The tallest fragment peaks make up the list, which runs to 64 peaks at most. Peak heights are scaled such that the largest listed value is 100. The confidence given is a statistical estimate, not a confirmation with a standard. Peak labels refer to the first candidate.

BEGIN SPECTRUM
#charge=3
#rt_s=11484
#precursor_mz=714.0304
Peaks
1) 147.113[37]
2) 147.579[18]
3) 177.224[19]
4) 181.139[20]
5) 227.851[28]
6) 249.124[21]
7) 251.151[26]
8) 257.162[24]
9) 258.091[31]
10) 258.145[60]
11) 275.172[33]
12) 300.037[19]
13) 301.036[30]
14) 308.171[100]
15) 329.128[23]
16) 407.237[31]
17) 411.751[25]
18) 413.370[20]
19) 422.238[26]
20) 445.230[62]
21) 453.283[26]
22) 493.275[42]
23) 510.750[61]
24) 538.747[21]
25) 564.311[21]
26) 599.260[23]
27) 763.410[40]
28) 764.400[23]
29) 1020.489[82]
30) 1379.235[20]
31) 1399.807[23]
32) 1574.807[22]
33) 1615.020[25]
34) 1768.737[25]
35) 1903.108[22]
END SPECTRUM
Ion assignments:
147.113 → y1 +K
275.172 → y2 +Q
422.238 → y3 +F
493.275 → y4 +A
564.311 → y5 +A
763.410 → y7 +AQ
1020.489 → y9 +PC[+57.0215]
510.750 → y9²⁺
308.171 → b3 +LGH
445.230 → b4 +H
257.162 → y2-H2O
258.145 → y2-NH3
249.124 → int FT
251.151 → int HL
258.091 → int PC[+57.0215]
329.128 → int PC[+57.0215]A
599.260 → int PC[+57.0215]AQAA
ID: LGHHLGKEFTPC[+57.0215]AQAAFQK
Probability correct: 99%
Calculated monoisotopic mass: 2139.0684 Da | Mass error: +0.5 ppm | Backbone bonds with an ion: 9 of 18 | Measured neutral mass: 2139.069 Da | Order not fixed by the main ion series: L1-H3, L5-T10, P11-C12, A13-Q14

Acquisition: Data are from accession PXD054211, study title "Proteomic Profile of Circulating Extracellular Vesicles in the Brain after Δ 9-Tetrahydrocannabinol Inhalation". organism=Rattus norvegicus. Cleavage enzyme: trypsin. Instrument = Q Exactive HF-X.